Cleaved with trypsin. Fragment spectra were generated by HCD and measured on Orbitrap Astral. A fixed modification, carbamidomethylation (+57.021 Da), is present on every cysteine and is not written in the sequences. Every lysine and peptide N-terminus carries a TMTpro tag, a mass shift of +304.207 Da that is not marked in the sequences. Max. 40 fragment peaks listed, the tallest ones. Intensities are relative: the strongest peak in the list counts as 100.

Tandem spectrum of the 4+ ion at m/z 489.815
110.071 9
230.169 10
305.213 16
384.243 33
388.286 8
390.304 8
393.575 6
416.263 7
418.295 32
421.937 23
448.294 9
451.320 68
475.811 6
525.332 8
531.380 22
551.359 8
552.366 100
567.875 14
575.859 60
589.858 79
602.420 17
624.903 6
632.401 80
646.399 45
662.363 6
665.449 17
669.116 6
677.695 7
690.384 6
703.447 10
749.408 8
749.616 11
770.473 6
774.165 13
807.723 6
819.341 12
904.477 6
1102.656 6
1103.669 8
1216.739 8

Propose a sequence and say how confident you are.
LLAHRPWLITK, 0.99

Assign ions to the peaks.
451.320 [y1]; 552.366 [y2]; 665.449 [y3]; 418.295 [b1]; 531.380 [b2]; 602.420 [b3]; 448.294 [b5^2]; 589.858 [b7^2]; 393.575 [b7^3]; 646.399 [b8^2]; 390.304 [a1]; 110.071 [H immonium]; 305.213 [tag ion]